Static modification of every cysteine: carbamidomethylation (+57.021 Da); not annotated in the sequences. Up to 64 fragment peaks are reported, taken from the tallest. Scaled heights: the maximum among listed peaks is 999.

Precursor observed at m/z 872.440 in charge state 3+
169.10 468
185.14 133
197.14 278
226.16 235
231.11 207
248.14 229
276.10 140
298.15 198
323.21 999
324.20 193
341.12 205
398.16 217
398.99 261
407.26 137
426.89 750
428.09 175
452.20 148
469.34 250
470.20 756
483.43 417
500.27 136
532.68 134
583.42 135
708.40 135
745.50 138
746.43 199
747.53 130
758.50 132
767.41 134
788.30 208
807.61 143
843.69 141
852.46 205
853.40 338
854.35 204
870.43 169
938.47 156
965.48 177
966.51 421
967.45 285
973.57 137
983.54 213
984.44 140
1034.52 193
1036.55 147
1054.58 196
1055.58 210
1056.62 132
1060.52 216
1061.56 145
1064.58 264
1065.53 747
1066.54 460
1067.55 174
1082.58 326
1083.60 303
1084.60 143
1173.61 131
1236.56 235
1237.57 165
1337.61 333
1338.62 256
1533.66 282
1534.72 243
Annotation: y2 (226.16), y3 (323.21), y4 (470.20), y5 (583.42), y6 (746.43), y8 (1034.52), y10 (1236.56), y11 (1337.61), y13 (1533.66), y13++ (767.41), b2 (276.10), b7++ (407.26), b8 (870.43), b9 (983.54), b10 (1082.58), y4-H2O (452.20), y13-H2O++ (758.50), b8-H2O (852.46), b8-NH3 (853.40), b9-H2O (965.48), b9-NH3 (966.51), b10-NH3 (1065.53), a2 (248.14), a10 (1054.58), b10-H2O or b19-H2O++ (1064.58), b8-NH3 isotope (854.35), b9-NH3 isotope (967.45), b9 isotope (984.44), b10-NH3 isotope (1066.54), y10 isotope (1237.57), y11 isotope (1338.62), y13 isotope (1534.72)
Best candidate: QFASLEHGIVPVTSDCQYLFPAK(+8.01) (almost certain)
Modified residues: a heavy SILAC label on K23
Formula: C113[13C]6H179N27[15N]2O35S
Theoretical neutral mass: 2614.2981 Da
Matched intensity: 57%
Bonds covered: 13 of 22
Taxon: Homo sapiens
Order not fixed by the main ion series: Q1-F2, A3-H7, P11-V12, S14-D15, C16-Q17, A22-K23

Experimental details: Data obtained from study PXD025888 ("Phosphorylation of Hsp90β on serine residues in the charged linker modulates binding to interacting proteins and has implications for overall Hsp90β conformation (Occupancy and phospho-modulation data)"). This sample is of Homo sapiens origin. Human Hsp90β phosphorylation at two linker serines was measured in cultured cell lines by targeted mass spectrometry, and compared across stresses, drugs and cellular compartments. Wild type and a non-phosphorylatable double alanine mutant were also compared for interacting proteins. Mass spectrometer: Orbitrap Fusion. Expect fragment mass errors of up to 0.5 m/z.